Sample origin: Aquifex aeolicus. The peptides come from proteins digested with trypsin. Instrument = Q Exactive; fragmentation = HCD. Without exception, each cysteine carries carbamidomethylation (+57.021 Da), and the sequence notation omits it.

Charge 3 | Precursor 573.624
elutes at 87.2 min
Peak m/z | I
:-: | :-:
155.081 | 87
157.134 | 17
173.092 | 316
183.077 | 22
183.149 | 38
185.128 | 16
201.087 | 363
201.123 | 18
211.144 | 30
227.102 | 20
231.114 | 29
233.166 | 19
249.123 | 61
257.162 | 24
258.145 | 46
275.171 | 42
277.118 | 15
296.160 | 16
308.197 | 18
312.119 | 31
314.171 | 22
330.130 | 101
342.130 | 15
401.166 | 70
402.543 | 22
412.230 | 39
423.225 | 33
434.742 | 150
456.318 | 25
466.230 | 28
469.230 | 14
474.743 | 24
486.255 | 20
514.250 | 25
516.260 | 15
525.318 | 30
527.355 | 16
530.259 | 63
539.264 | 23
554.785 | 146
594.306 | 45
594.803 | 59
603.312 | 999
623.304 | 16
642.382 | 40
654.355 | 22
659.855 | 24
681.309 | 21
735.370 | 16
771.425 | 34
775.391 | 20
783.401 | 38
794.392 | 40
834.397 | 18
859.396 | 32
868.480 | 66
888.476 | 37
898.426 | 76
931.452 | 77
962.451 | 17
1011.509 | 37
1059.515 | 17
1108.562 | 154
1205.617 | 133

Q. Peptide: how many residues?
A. The peptide is 15 residues long.

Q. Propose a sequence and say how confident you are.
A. AEEALPPLDEELHQK
Estimated confidence: 99%

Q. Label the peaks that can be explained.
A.
| m/z | ion |
|---|---|
| 275.171 | y2 |
| 412.230 | y3 |
| 525.318 | y4 |
| 654.355 | y5 |
| 783.401 | y6 |
| 898.426 | y7 |
| 1011.509 | y8 |
| 1108.562 | y9 |
| 554.785 | y9 2+ |
| 1205.617 | y10 |
| 603.312 | y10 2+ |
| 659.855 | y11 2+ |
| 201.087 | b2 |
| 330.130 | b3 |
| 401.166 | b4 |
| 514.250 | b5 |
| 257.162 | y2-H2O |
| 258.145 | y2-NH3 |
| 594.306 | y10-H2O 2+ |
| 594.803 | y10-NH3 2+ |
| 183.077 | b2-H2O |
| 312.119 | b3-H2O |
| 173.092 | a2 |
| 486.255 | a5 |
| 157.134 | int. AL-CO |
| 183.149 | int. LP-CO |
| 185.128 | int. AL |
| 211.144 | int. LP |
| 296.160 | int. EAL-H2O |
| 308.197 | int. LPP |
| 314.171 | int. EAL |
| 423.225 | int. PPLD |
| 681.309 | int. PPLDEE |